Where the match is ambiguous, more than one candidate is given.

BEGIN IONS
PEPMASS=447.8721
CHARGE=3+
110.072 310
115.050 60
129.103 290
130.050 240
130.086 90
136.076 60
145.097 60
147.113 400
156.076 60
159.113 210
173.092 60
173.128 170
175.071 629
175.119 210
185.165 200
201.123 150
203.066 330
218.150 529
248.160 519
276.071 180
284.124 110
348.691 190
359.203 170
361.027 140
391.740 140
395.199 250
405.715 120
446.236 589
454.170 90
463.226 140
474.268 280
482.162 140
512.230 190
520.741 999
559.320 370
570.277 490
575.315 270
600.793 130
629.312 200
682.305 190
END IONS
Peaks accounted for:
175.119 y1 +R
359.203 y3 +PS
446.236 y4 +S
559.320 y5 +L
348.691 y6^2+ +H
405.715 y7^2+ +N
463.226 y8^2+ +D
520.741 y9^2+ +D
570.277 y10^2+ +V
203.066 b2 +DS
512.230 y9-NH3^2+
284.124 b3-H2O
175.071 a2
173.128 internal LS-CO
201.123 internal LS
482.162 internal DDNH
110.072 imm H
Putative IDs:
#1 DSVDDNHLSPSR, probability 0.99
PTMs: none
Share of listed intensity explained: 53%
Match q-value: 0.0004
Stretches of unproven order: D1-S2, P10-S11

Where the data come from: The material is from Mus musculus. The sample: material: brain. Enzyme used for proteolysis: trypsin. Measurements were performed with Q Exactive as the instrument.